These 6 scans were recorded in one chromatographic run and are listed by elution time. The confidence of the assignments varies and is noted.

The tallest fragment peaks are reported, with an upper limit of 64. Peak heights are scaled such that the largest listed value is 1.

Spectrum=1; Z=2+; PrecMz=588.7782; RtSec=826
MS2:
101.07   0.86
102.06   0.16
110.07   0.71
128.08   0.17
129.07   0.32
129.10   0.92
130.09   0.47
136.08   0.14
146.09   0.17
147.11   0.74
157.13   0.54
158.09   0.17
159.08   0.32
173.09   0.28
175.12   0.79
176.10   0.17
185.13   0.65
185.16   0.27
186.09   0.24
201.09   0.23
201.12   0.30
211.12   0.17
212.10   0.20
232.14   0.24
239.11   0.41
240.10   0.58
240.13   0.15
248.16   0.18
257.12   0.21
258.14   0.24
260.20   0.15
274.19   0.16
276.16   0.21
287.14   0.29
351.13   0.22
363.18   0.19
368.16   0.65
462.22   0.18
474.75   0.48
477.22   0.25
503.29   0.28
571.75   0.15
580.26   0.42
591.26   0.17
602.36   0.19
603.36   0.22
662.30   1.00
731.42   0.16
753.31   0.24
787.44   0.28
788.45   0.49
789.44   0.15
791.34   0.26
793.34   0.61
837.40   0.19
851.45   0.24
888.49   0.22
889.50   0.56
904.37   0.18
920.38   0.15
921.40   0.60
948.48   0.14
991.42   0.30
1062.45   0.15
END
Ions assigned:
129.10,y1-H2O
147.11,y1
185.13,b2
157.13,a2
130.09,y1-NH3
991.42,y9
791.34,y7
258.14,y2-H2O
276.16,y2
462.22,y4
591.26,y5
102.06,immonium E
920.38,y8
1062.45,y10
Putative IDs:
1. LAAEAEEGEEK selected as M+1	99%
Formula: C48H78N12O22
Share of listed intensity explained: 24%
Cleavages seen: 8 of 10
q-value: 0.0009

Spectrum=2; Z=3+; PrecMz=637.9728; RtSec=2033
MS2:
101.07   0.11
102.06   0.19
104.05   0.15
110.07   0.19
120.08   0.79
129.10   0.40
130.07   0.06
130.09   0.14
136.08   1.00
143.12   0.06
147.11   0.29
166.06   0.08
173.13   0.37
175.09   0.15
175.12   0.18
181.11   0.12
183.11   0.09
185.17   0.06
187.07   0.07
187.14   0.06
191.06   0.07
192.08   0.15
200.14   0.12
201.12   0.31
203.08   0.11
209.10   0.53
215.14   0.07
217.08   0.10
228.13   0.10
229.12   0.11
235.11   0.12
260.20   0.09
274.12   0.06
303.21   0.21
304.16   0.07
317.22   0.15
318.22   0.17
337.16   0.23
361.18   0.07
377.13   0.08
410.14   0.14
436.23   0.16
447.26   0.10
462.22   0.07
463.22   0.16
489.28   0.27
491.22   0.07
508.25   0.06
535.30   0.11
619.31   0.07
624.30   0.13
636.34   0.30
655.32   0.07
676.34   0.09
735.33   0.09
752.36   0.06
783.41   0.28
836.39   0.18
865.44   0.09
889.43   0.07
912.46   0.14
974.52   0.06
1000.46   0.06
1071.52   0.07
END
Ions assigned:
136.08,immonium Y
120.08,immonium F
209.10,b2
129.10,y1-H2O
201.12,int VE-CO
636.34,y5
147.11,y1
783.41,y6
489.28,y4
337.16,b3
303.21,y2
102.06,immonium E
110.07,immonium H
836.39,b8
436.23,b4
912.46,y7
130.09,y1-NH3
181.11,a2
200.14,int QV-CO
535.30,b5
101.07,immonium Q
229.12,int VE
228.13,int QV
619.31,y5-NH3
187.07,int AD
Putative IDs:
1. AHQVVEDGYEFFADRK selected as M+1	99%
Formula: C86H123N23O27
Share of listed intensity explained: 62%
Cleavages seen: 11 of 15
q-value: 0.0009
Protein: Serine/threonine-protein phosphatase (PCOR1329_LOCUS48166, A0ABN9UFU9)

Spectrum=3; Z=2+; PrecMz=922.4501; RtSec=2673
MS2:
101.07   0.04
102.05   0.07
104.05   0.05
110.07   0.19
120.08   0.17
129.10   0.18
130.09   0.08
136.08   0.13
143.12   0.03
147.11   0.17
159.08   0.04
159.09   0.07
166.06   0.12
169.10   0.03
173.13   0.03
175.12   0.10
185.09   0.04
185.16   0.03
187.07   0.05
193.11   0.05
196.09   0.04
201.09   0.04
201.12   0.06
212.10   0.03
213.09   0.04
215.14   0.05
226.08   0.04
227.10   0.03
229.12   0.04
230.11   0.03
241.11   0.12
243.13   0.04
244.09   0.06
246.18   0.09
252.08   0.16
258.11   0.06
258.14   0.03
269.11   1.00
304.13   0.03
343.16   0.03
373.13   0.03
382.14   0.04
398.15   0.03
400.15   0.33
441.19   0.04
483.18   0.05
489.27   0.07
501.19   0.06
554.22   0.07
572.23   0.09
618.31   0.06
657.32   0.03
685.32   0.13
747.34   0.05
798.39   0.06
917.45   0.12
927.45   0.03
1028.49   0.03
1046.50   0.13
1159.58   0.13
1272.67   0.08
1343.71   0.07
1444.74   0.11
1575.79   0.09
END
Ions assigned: no ion series assigned
Putative IDs: no peptide assigned

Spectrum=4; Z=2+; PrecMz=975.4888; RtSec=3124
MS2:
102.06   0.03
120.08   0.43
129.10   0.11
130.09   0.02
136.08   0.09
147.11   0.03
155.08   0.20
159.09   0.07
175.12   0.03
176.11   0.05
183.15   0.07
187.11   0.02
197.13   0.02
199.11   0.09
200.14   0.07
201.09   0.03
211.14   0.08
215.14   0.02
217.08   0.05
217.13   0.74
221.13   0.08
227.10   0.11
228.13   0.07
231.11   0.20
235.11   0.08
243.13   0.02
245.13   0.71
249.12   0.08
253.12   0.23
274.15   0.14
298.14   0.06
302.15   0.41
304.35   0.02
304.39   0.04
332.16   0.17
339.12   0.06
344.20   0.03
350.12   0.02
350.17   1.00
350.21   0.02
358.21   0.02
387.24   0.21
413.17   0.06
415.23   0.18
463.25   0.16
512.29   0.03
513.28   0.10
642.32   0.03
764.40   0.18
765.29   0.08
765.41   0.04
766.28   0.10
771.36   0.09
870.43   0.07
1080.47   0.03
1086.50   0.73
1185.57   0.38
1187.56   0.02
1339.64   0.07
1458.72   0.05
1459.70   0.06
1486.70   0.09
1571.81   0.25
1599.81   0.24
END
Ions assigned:
350.17,y3
217.13,int PF-CO
1086.50,b9
245.13,int PF
120.08,immonium F
302.15,int PGF
1185.57,b10
1571.81,a14
1599.81,b14
253.12,y2
155.08,int PG
415.23,int PGFL
764.40,y7
332.16,y3-H2O
463.25,y4
513.28,b4
771.36,b6
1486.70,b13
211.14,int LP
235.11,y2-H2O
870.43,b7
183.15,int LP-CO
1339.64,b12
217.08,int TD
1458.72,a13
102.06,immonium E
642.32,b5
512.29,int PGFLP
197.13,int VP
358.21,int FLP
Putative IDs:
1. LRQDEEVTDVPGFLPFS selected as M+1	99%
Formula: C88H133N21O29
Share of listed intensity explained: 76%
Cleavages seen: 10 of 16
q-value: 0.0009
Protein: NAD(P)-binding domain-containing protein (PCOR1329_LOCUS19055, A0ABN9RAH8)

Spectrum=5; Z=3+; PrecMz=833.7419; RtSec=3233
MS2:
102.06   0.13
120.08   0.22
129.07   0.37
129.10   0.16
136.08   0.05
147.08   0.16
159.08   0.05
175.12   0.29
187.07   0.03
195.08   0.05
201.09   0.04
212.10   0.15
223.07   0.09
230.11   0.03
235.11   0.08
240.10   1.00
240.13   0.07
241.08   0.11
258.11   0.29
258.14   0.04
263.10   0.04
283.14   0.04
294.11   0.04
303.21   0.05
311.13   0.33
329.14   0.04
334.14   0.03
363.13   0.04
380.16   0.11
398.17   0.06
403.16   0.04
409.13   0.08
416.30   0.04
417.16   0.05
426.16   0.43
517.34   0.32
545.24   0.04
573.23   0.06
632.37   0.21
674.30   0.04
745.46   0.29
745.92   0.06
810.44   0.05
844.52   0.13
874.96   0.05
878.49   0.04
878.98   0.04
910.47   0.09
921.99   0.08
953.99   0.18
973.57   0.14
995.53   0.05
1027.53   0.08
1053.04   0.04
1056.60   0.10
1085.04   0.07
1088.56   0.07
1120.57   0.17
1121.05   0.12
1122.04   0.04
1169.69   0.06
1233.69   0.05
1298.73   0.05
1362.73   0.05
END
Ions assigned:
240.10,b2-H2O
426.16,b4-H2O
311.13,b3-H2O
517.34,y4
745.46,y6
258.11,b2
175.12,y1
120.08,immonium F
632.37,y5
953.99,y16 2+
973.57,y8
102.06,a1
844.52,y7
241.08,b2-NH3
1056.60,y9-CH4SO
910.47,y15 2+
1027.53,y17 2+
235.11,int FS
921.99,y16-CH4SO 2+
1085.04,y18 2+
240.13,int EK-H2O
745.92,y12 2+
573.23,b5-H2O
1169.69,y10-CH4SO
874.96,y14 2+
303.21,y2
995.53,y17-CH4SO 2+
810.44,y13 2+
1233.69,y10
1298.73,y11-CH4SO
417.16,int SAEE
1362.73,y11
159.08,int SA
416.30,y3
329.14,b3
201.09,int AE
263.10,int DF
1053.04,y18-CH4SO 2+
258.14,int EK
230.11,a2
334.14,int ADF
187.07,int AD
Putative IDs:
1. EQADFSAEEKELM(+15.99)EVIDTLKR selected as M+2	99%
Formula: C106H173N27O40S
Share of listed intensity explained: 74%
Cleavages seen: 18 of 20
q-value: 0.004
Protein: Uncharacterized protein (PCOR1329_LOCUS39573, A0ABN9TJQ6)

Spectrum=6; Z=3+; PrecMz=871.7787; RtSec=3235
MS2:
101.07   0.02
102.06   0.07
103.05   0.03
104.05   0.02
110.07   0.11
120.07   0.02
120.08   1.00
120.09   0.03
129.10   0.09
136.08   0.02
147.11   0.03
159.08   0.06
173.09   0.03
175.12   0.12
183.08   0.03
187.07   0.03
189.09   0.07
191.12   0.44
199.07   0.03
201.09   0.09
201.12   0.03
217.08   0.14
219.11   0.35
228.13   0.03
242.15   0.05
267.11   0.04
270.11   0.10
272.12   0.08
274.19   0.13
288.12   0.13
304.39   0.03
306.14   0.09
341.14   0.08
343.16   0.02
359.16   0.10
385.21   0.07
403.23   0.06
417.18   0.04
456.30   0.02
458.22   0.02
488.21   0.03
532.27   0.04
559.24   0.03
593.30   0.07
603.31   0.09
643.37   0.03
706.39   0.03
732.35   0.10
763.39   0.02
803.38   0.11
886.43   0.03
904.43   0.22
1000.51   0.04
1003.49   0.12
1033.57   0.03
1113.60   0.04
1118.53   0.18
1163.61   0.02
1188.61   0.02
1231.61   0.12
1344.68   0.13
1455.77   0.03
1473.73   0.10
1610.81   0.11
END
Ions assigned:
120.08,immonium F
191.12,a2
219.11,b2
904.43,y8
1118.53,y10
217.08,int SE
274.19,y2
1344.68,y12
288.12,int ASE
175.12,y1
1003.49,y9
1231.61,y11
1610.81,y14
803.38,y7
110.07,immonium H
1473.73,y13
732.35,y6
270.11,int ASE-H2O
359.16,int ASEA
603.31,y5
306.14,b3
201.09,int EA
272.12,int EAA
102.06,immonium E
189.09,int SE-CO
403.23,y3
159.08,int AS
242.15,int AAV
267.11,int HE
417.18,b4-H2O
532.27,y4
488.21,b5-H2O
201.12,int VT
886.43,b9-NH3
228.13,int LN
559.24,b6-H2O
183.08,int EA-H2O
199.07,int SE-H2O
173.09,int TA
1188.61,y22-H2O 2+
Putative IDs:
1. FASEAAVLNVHELLDVTAEAEEVR selected as M+1	95%
Formula: C114H182N30O40
Share of listed intensity explained: 85%
Cleavages seen: 16 of 23
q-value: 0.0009
Protein: AAA+ ATPase domain-containing protein (PCOR1329_LOCUS46337, A0ABN9U934)

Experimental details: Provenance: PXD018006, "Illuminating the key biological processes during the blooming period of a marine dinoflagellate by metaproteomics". Material from Prorocentrum donghaiense was analysed. Trypsin digestion, Strata-X C18 desalting, high-pH reversed-phase fractionation into 10 fractions, each analysed twice by nano-LC-MS/MS on a Q Exactive HF, data-dependent top-30 acquisition, label-free. Experimental condition: material: cells (field phytoplankton); setting: coastal sea, dinoflagellate bloom area; extract: tryptic peptides, high-pH reversed-phase fraction. Proteins were digested with trypsin. The mass spectrometer used was Q Exactive HF, with HCD as the fragmentation method.